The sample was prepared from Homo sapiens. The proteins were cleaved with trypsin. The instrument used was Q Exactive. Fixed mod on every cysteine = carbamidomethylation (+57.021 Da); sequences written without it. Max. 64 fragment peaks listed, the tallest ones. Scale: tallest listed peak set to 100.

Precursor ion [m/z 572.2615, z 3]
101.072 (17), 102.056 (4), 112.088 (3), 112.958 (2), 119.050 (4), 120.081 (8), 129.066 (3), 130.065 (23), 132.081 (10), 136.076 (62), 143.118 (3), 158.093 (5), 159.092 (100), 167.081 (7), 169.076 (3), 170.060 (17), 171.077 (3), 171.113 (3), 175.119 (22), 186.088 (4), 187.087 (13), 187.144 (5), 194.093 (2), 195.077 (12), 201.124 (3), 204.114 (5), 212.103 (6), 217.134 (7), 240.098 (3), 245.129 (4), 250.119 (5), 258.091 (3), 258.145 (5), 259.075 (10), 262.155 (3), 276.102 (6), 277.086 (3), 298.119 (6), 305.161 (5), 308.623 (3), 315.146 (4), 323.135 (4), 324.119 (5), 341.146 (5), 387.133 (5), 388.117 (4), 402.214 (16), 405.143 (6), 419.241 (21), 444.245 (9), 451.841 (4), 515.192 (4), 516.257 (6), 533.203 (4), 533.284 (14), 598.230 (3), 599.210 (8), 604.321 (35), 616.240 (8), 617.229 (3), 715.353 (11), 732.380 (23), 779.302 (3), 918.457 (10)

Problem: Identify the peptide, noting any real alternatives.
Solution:
* QM[Oxidation]EQTYWQANPFR - 99%

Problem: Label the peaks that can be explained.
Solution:
| m/z | ion |
|---|---|
| 175.119 | y1 |
| 419.241 | y3 |
| 533.284 | y4 |
| 604.321 | y5 |
| 732.380 | y6 |
| 918.457 | y7 |
| 276.102 | b2 |
| 405.143 | b3 |
| 533.203 | b4 |
| 158.093 | y1-NH3 |
| 305.161 | y2-NH3 |
| 402.214 | y3-NH3 |
| 516.257 | y4-NH3 |
| 715.353 | y6-NH3 |
| 212.103 | b2-CH4SO |
| 258.091 | b2-H2O |
| 259.075 | b2-NH3 |
| 341.146 | b3-CH4SO |
| 387.133 | b3-H2O |
| 388.117 | b3-NH3 |
| 515.192 | b4-H2O |
| 616.240 | b5-H2O |
| 617.229 | b5-NH3 |
| 779.302 | b6-H2O |
| 101.072 | a1 |
| 186.088 | int(AN) |
| 217.134 | int(PF-CO) |
| 245.129 | int(PF) |
| 277.086 | int(M[Oxidation]E) |
| 315.146 | int(WQ) |
| 102.056 | imm E |
| 112.088 | imm R-NH3 |
| 120.081 | imm F |
| 136.076 | imm Y |
| 159.092 | imm W |

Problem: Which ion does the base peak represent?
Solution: Ion: imm W. m/z: 159.092. Corresponds to the immonium ion of tryptophan.

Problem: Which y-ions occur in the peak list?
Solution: y1, y3, y4, y5, y6 and y7.

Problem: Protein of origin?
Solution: Cartilage oligomeric matrix protein (COMP, P49747), residues 616 to 628.

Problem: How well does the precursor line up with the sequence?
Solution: Referenced to the computed m/z of 572.2596, the error is +3.3 ppm.